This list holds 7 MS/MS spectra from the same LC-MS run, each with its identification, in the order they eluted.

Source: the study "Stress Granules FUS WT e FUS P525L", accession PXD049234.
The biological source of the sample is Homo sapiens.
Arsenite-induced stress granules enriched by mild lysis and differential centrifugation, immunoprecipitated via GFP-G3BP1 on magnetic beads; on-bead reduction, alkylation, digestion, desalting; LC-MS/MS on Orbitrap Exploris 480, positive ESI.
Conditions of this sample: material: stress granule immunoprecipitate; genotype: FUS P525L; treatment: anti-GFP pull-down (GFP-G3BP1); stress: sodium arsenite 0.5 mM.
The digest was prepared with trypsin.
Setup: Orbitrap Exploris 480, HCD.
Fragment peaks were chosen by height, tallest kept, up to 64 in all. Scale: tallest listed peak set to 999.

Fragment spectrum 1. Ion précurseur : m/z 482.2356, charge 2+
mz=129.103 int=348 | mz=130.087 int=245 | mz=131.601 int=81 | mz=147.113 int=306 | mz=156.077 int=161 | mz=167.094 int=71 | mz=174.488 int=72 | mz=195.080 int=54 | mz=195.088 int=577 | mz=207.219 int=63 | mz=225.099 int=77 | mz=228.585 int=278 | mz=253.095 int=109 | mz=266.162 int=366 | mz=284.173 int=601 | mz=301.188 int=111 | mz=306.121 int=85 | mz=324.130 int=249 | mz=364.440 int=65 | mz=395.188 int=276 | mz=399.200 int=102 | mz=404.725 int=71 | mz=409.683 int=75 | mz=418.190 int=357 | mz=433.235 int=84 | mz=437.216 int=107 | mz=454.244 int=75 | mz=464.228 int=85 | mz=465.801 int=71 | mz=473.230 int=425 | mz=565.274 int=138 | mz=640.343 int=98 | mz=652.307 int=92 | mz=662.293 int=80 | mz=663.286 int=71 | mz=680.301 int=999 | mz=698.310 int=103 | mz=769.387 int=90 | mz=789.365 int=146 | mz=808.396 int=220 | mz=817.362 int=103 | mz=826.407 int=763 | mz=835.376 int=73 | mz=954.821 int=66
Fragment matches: 129.10 -> y1-H2O, 130.09 -> y1-NH3, 147.11 -> y1, 167.09 -> a2, 195.09 -> b2, 225.10 -> int(DH-CO), 253.10 -> int(DH), 266.16 -> y2-H2O, 284.17 -> y2, 306.12 -> b3-H2O, 324.13 -> b3, 399.20 -> y3, 437.22 -> b4, 473.23 -> parent-H2O++, 565.27 -> b5, 640.34 -> y5, 652.31 -> a6, 662.29 -> b6-H2O, 680.30 -> b6, 769.39 -> y6, 789.37 -> a7, 808.40 -> y7-H2O, 817.36 -> b7, 826.41 -> y7
Best candidate: HGELQDHK
How sure: 99%
Elemental formula: C40H62N14O14
Explained intensity: 74%
Cleavages seen: 7 of 7
Source protein: Centrosome-associated protein CEP250 (CEP250, Q9BV73)
Position in protein: 1858-1865
Protein's organism: Homo sapiens
Residues the ladder does not order: none

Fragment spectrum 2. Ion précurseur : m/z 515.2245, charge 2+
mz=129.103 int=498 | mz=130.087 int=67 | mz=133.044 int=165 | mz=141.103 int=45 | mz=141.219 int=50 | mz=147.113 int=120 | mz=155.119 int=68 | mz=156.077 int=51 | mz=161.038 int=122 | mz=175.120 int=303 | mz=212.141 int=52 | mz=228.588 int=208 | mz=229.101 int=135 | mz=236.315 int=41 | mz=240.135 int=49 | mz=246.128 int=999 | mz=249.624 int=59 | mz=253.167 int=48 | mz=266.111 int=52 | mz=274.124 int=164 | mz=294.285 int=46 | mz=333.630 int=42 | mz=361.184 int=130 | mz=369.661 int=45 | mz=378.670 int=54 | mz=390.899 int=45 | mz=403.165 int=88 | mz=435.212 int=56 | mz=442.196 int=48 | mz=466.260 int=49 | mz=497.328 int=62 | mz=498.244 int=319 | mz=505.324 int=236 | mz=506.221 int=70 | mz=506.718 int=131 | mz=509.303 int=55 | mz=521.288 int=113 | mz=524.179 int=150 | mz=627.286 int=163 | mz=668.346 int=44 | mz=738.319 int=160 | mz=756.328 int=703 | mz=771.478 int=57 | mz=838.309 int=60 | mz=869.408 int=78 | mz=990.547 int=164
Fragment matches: 133.04 -> a1, 175.12 -> y1, 246.13 -> a2, 249.62 -> y4++, 274.12 -> b2, 361.18 -> y3, 369.66 -> y6-H2O++, 378.67 -> y6++, 403.17 -> b3, 435.21 -> y7++, 498.24 -> y4, 506.22 -> parent-H2O++, 506.72 -> parent-NH3++, 627.29 -> y5, 738.32 -> y6-H2O, 756.33 -> y6, 869.41 -> y7
Best candidate: C(cam)IEEHADR
How sure: 99%
Elemental formula: C40H64N14O16S
Explained intensity: 57%
Cleavages seen: 6 of 7
Source protein: Unconventional myosin-Va (MYO5A, Q9Y4I1)
Position in protein: 1008-1015
Protein's organism: Homo sapiens
Residues the ladder does not order: A6-D7

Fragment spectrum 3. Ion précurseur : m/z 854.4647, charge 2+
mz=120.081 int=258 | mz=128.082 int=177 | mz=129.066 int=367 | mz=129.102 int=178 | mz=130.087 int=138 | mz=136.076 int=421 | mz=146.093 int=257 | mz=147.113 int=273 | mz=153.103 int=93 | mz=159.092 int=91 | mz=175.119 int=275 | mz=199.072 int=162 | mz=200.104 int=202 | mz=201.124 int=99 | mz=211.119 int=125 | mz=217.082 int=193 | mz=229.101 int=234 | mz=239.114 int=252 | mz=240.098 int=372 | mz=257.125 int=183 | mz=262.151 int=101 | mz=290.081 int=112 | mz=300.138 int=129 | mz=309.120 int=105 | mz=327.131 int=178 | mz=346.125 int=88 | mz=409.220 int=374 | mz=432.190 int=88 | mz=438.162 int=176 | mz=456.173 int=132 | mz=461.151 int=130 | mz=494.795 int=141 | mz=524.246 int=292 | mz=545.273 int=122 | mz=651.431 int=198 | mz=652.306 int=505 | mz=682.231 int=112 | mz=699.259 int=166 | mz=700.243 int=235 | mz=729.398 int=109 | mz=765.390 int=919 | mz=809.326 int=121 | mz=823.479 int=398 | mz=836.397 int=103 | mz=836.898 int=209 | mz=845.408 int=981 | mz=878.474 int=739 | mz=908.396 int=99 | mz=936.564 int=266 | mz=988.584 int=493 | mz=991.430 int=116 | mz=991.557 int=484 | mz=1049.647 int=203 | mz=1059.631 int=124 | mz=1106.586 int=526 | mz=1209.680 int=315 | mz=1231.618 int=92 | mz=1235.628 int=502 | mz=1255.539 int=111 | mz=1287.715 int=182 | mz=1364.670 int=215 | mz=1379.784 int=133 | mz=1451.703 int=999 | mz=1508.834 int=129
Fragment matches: 175.12 -> y1, 200.10 -> b2, 651.43 -> y5, 823.48 -> y7, 936.56 -> y8, 1049.65 -> y9, 1209.68 -> y10, 1379.78 -> y12, 1508.83 -> y13
Best candidate: AQEGLC(cam)LIGDHLLLR
How sure: 90%
Elemental formula: C74H126N22O22S
Explained intensity: 13%
Cleavages seen: 8 of 14
Source protein: 3'-5' exoribonuclease HELZ2 (HELZ2, Q9BYK8)
Position in protein: 2848-2862
Protein's organism: Homo sapiens
Residues the ladder does not order: A1-Q2, G4-L5, G9-D10, H11-L14

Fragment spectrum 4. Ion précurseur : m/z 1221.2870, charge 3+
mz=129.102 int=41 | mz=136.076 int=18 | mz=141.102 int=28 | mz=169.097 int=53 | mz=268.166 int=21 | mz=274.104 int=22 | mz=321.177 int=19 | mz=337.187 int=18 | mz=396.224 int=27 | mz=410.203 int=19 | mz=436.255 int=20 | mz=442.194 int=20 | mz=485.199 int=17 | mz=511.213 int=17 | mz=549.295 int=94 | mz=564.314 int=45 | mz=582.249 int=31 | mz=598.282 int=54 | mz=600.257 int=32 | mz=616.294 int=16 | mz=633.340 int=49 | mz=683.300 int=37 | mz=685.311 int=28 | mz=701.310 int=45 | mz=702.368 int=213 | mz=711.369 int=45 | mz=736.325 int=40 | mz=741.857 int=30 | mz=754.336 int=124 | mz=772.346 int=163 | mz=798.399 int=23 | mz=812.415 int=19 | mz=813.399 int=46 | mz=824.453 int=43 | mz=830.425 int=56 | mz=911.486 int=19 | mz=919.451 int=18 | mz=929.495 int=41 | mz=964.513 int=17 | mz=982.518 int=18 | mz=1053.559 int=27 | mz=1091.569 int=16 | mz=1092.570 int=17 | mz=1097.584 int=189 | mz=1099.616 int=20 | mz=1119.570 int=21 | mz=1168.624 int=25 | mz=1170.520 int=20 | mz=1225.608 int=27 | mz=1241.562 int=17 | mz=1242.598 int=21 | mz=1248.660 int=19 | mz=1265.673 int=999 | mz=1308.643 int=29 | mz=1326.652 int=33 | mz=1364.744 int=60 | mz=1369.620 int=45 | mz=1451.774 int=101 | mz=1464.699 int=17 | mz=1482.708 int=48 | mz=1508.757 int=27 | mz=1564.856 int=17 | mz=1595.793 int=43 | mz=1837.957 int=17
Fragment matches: 129.10 -> y1-H2O, 141.10 -> int(PA-CO), 169.10 -> int(PA), 268.17 -> int(VPA), 274.10 -> b3, 337.19 -> int(PAPA), 396.22 -> int(PAVQ), 436.26 -> int(PAPAV), 442.19 -> b5, 511.21 -> b6-H2O, 549.30 -> y10++, 564.31 -> int(PAPAVQ), 582.25 -> b7-H2O, 598.28 -> int(PTEAAQ), 600.26 -> b7, 633.34 -> y12++, 683.30 -> b8-H2O, 701.31 -> b8, 702.37 -> y6, 754.34 -> b9-H2O, 772.35 -> b9, 812.42 -> y7-H2O, 813.40 -> y7-NH3, 824.45 -> y16-H2O++, 830.43 -> y7, 911.49 -> y8-H2O, 929.50 -> y8, 982.52 -> y9-H2O, 1097.58 -> y10, 1168.62 -> y11, 1170.52 -> b13, 1241.56 -> b14, 1265.67 -> y12, 1364.74 -> y13, 1369.62 -> b15, 1451.77 -> y14, 1464.70 -> b16-H2O, 1482.71 -> b16, 1564.86 -> y15, 1595.79 -> b17, 1837.96 -> y18
Best candidate: GDTPASATAPTEAAQIISAAGDTLSVPAPAVQPEESLK
How sure: 99%
Elemental formula: C157H257N41O59
Explained intensity: 85%
Cleavages seen: 20 of 37
Source protein: MICOS complex subunit MIC60 (IMMT, Q16891)
Position in protein: 133-170
Protein's organism: Homo sapiens
Residues the ladder does not order: G1-T3, P4-A5, S6-A7, P10-A13, S18-A20, G21-T23, P29-A30, P33-K38

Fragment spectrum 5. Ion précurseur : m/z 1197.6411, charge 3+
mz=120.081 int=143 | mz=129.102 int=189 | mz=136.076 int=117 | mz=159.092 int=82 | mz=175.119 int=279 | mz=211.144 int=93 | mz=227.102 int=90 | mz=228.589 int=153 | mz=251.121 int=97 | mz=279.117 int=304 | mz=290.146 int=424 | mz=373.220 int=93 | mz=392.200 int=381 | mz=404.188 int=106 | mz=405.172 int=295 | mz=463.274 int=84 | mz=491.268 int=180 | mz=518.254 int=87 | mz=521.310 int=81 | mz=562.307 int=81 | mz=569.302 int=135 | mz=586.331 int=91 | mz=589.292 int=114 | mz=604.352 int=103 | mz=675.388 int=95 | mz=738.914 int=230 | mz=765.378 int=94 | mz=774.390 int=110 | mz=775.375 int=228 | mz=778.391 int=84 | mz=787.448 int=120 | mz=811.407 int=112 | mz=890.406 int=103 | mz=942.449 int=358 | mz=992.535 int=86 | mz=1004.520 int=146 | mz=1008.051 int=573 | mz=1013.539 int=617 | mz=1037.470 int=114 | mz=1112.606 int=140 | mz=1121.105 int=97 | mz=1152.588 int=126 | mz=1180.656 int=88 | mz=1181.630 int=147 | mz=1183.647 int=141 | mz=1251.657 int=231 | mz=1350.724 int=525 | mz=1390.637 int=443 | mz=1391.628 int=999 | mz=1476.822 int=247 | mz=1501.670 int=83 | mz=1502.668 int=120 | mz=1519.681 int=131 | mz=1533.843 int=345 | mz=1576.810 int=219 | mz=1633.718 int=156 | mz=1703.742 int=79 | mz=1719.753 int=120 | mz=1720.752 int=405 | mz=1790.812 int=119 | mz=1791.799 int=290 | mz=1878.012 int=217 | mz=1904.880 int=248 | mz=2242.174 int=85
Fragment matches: 120.08 -> F immonium, 175.12 -> y1, 373.22 -> y3, 738.91 -> y14++, 787.45 -> y7, 811.41 -> b8, 942.45 -> b9, 1008.05 -> y20++, 1013.54 -> y9, 1112.61 -> y10, 1121.11 -> y22++, 1152.59 -> b11, 1183.65 -> y11, 1251.66 -> b12, 1350.72 -> b13, 1476.82 -> y14, 1533.84 -> y15, 1576.81 -> b15
Best candidate: HASVPATFMPIVVPEPPTSVGPPVAVPEPIGFPTR
How sure: 90%
Elemental formula: C168H260N40O45S
Explained intensity: 36%
Cleavages seen: 14 of 34
Source protein: Rho guanine nucleotide exchange factor 17 (ARHGEF17, Q96PE2)
Position in protein: 959-993
Protein's organism: Homo sapiens
Residues the ladder does not order: H1-F8, P10-I11, P14-E15, P16-V20, P22-V24, P27-E28, P29-F32, P33-T34

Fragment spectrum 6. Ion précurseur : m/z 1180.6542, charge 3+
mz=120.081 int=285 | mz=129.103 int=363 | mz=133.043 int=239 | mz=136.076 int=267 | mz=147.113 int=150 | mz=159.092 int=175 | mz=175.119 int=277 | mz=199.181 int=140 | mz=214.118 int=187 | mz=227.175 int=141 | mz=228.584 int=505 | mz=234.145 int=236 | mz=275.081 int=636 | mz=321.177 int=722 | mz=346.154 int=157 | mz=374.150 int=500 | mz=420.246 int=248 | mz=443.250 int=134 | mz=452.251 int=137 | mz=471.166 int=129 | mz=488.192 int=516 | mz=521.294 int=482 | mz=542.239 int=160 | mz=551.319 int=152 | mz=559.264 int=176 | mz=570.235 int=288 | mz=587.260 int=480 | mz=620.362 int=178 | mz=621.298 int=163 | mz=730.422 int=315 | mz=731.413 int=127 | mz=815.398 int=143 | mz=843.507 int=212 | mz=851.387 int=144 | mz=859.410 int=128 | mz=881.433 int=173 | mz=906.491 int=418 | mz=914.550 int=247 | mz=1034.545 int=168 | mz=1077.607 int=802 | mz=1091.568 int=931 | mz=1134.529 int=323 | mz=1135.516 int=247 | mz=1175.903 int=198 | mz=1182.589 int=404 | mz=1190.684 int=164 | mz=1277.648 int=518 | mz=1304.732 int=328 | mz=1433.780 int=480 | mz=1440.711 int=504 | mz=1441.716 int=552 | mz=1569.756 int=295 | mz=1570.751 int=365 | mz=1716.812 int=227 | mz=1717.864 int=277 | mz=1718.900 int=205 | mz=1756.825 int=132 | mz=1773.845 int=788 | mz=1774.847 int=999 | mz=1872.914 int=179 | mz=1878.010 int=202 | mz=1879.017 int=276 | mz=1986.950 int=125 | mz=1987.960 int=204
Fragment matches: 120.08 -> F immonium, 136.08 -> Y immonium, 175.12 -> y1, 199.18 -> a2, 227.18 -> b2, 443.25 -> b4, 730.42 -> y6, 843.51 -> y7, 914.55 -> y8, 1077.61 -> y9, 1190.68 -> y10, 1304.73 -> y11, 1433.78 -> y12
Best candidate: IIDTPGLLKPEQVSALFGNIENIYALNSQLLR
How sure: 90%
Elemental formula: C161H263N41O48
Explained intensity: 19%
Cleavages seen: 10 of 31
Source protein: Pleckstrin homology domain-containing family G member 3 (PLEKHG3, A1L390)
Position in protein: 123-154
Protein's organism: Homo sapiens
Residues the ladder does not order: D3-T4, P5-I20, N27-L31

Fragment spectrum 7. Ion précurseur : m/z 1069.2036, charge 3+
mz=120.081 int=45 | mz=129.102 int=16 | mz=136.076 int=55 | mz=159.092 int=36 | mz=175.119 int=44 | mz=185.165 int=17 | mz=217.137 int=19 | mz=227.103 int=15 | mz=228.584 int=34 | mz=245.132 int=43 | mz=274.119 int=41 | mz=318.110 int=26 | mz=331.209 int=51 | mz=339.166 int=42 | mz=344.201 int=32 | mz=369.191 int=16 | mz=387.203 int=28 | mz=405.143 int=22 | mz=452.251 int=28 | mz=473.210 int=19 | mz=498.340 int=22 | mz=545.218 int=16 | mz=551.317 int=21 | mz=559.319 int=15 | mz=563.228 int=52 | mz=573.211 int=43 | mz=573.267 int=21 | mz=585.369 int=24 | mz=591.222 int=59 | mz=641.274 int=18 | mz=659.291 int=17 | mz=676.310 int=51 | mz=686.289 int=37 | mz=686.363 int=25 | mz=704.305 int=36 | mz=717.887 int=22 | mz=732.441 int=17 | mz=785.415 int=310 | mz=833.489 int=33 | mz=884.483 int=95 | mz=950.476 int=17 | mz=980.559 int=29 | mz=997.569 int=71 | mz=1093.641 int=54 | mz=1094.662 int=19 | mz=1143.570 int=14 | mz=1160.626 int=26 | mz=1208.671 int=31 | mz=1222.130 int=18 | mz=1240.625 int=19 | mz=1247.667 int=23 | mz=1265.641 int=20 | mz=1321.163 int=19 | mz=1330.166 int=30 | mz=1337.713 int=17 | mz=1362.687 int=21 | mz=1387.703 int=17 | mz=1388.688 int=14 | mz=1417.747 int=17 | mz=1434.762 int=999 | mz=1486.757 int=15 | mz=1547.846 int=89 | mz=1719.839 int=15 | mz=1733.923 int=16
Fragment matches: 120.08 -> F immonium, 136.08 -> Y immonium, 175.12 -> y1, 217.14 -> a2, 245.13 -> b2, 331.21 -> y3, 344.20 -> b3, 559.32 -> y5, 785.42 -> y7, 884.48 -> y8, 997.57 -> y9, 1160.63 -> y10, 1240.63 -> b12, 1247.67 -> y11, 1362.69 -> y12, 1387.70 -> b13, 1486.76 -> b14, 1719.84 -> y15
Best candidate: LMVVGDAPESIQFVLDEDSYLVPELDGVR
How sure: 99%
Elemental formula: C143H225N33O48S
Explained intensity: 29%
Cleavages seen: 14 of 28
Source protein: Vacuolar protein sorting-associated protein 16 homolog (VPS16, Q9H269)
Position in protein: 289-317
Protein's organism: Homo sapiens
Residues the ladder does not order: L1-M2, V4-Q12, L15-E17, P23-E24, L25-D26, G27-V28